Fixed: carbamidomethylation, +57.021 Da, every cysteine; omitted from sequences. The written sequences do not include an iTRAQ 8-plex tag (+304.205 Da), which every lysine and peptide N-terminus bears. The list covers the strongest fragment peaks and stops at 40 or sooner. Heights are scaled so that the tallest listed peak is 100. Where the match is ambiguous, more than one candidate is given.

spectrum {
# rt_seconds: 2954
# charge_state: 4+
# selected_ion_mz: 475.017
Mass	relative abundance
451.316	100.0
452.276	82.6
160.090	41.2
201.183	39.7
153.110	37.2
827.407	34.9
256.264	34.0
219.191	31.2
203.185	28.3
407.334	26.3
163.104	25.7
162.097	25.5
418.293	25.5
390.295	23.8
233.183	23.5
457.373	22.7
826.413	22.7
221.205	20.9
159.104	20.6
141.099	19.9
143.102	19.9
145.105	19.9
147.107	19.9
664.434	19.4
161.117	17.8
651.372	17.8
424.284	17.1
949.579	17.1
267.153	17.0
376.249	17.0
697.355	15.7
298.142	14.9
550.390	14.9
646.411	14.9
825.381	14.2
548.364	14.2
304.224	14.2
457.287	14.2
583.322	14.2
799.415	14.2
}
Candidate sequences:
  FMNEFFLNVK - 99%
Modified residues: only the fixed ones; Chemical formula: C76[13C]14H137N19[15N]2O21S; Theoretical neutral mass: 1896.0429 Da; Explained intensity: 28%; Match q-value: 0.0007; Species: Mus musculus; Order taken from the database: F5-L7
Ions assigned: 424.284 is a1 | 451.316 is y1 | 452.276 is b1 | 550.390 is y2 | 583.322 is b2 | 664.434 is y3 | 697.355 is b3 | 826.413 is b4

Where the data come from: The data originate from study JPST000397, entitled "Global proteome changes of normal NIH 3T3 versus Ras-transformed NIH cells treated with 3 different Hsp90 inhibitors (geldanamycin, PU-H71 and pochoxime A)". Organism: Mus musculus. Sample details: material: cultured fibroblast cells; time: 24 h treatment; medium: DMEM with 10% fetal bovine serum; mixed in run: normal NIH-3T3 and Ras-transformed NIH-3T3 cells treated with vehicle (DMSO), geldanamycin, PU-H71 or pochoxime A. The digesting enzyme was trypsin. Data acquired on TripleTOF 5600.